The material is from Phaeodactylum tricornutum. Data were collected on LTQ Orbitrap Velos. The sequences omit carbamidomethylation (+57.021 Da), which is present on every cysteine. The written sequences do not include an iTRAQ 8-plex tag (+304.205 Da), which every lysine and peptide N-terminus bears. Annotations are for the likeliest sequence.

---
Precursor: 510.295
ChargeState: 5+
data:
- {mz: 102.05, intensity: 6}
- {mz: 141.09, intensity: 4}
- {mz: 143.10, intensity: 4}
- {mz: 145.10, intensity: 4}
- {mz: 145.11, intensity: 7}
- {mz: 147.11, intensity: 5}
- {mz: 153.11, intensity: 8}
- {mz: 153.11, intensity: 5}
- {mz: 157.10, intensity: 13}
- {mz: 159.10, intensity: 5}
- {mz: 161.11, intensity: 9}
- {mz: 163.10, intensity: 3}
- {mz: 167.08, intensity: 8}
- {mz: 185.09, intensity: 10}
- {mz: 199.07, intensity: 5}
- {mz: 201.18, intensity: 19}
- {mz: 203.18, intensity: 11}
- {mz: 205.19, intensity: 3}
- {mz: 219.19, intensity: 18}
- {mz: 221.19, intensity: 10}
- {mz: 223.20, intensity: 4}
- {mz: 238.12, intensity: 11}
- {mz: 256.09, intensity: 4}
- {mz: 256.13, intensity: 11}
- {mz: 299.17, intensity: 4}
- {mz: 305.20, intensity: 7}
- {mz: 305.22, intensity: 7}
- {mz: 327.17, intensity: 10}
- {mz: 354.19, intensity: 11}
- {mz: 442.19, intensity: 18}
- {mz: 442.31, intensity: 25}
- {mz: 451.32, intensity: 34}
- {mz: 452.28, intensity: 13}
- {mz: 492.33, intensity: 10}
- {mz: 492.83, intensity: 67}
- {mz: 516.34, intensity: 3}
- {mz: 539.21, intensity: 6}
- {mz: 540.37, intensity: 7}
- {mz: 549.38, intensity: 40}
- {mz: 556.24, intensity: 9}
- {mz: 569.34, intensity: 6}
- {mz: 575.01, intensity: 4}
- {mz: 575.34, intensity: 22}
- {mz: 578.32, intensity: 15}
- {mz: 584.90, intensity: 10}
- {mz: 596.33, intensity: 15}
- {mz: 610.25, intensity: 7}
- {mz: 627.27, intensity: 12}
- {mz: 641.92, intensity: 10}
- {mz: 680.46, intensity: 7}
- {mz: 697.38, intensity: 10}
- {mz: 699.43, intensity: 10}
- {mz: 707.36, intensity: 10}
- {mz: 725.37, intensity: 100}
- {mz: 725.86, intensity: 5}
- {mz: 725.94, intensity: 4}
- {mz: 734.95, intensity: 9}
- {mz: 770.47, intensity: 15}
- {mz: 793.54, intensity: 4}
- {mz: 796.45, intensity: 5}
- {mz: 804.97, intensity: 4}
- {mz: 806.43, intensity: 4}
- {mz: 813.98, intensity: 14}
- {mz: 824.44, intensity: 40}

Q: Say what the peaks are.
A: {"102.05": "immonium E", "157.10": "int PS-CO", "167.08": "int PS-H2O", "185.09": "int PS", "238.12": "int PSA-H2O", "256.13": "int PSA", "299.17": "int NAL", "305.22": "intact tag", "327.17": "int PSAA", "442.19": "int PSAAD", "442.31": "y2++", "451.32": "y1", "452.28": "b1", "492.83": "y3++", "540.37": "y4-H2O++", "549.38": "y4++", "556.24": "int PSAADN", "575.34": "y11+++", "578.32": "b3-H2O", "584.90": "y5++", "596.33": "b3", "641.92": "y6++", "697.38": "a4", "699.43": "y7++", "707.36": "b4-H2O", "725.37": "b4", "725.94": "y8-H2O++", "734.95": "y8++", "770.47": "y9++", "796.45": "a5", "804.97": "y10-H2O++", "806.43": "b5-H2O", "813.98": "y10++", "824.44": "b5"}

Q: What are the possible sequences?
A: FGSEVPSAADNALTKK
Estimated confidence: secure

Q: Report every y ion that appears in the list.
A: y1, y2, y3, y4, y5, y6, y7, y8, y9, y10 and y11.

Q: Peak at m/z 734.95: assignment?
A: The signal at m/z 734.95 is annotated y8++: the last 8 residues (ADNALTKK), charge 2+.

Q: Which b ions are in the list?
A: b1, b3, b4 and b5.